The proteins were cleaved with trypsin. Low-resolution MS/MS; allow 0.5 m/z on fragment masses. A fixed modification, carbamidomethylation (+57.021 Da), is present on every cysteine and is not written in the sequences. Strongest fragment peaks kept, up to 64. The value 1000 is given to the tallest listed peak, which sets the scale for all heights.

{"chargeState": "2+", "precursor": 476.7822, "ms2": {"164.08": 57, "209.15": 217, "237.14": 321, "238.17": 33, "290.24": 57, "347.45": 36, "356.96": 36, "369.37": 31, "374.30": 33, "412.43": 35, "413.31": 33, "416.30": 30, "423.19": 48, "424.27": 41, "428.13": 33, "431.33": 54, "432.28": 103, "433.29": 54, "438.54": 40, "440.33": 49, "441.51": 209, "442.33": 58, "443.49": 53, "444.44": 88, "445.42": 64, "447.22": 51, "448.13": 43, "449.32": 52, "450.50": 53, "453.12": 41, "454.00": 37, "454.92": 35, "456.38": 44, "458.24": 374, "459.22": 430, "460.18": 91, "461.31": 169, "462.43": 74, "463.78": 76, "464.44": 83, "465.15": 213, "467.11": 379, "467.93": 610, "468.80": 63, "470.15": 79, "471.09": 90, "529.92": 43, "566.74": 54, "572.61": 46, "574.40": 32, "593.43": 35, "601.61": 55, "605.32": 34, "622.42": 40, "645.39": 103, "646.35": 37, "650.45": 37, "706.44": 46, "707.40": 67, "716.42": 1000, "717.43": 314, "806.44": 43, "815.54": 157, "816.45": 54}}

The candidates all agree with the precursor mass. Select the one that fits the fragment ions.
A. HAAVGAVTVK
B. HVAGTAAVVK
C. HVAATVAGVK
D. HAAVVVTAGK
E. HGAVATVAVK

C
b and y ions matched in the spectrum: 6 for A, 7 for B, 10 for C, 5 for D and 4 for E.

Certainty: 99%
Marked peaks: 716.42 y_8, 467.93 parent-H2O(2+), 237.14 b_2, 717.43 y_8 iso1, 209.15 a_2, 815.54 y_9, 645.39 y_7, 707.40 b_8, 816.45 y_9 iso1, 806.44 b_9, 646.35 y_7 iso1, 650.45 b_7, 374.30 y_4, 574.40 y_6